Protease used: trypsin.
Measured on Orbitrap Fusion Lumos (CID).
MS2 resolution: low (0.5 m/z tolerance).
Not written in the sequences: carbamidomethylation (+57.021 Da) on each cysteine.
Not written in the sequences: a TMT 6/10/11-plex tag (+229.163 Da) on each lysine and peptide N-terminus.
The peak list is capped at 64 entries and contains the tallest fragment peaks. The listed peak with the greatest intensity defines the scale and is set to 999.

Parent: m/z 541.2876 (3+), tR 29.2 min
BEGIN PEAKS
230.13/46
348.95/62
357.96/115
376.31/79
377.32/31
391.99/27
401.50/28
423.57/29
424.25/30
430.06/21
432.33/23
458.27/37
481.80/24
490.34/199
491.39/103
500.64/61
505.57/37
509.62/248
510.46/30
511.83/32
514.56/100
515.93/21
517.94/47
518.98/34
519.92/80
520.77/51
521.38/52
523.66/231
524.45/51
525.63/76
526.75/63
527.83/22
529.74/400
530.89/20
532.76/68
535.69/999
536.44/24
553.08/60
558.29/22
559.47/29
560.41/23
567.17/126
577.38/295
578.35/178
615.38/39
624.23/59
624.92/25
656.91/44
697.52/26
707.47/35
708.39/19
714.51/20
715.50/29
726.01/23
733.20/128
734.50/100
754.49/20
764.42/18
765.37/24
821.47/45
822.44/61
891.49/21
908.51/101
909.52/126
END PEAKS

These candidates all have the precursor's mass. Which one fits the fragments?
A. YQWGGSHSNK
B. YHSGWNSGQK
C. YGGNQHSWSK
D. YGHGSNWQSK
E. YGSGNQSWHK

Answer: A, YQWGGSHSNK. Looking at matched b and y ions, we get 17 for A, 5 for B, 4 for C, 7 for D and 5 for E.

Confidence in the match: 99%
Peak labels:
357.96  y4++
376.31  y1
458.27  y7++
490.34  y2
514.56  b7-H2O++
521.38  b2
523.66  b7++
535.69  precursor-H2O+++
567.17  b8++
577.38  y3
707.47  b3
708.39  b3 isotope
714.51  y4
764.42  b4
821.47  b5
908.51  b6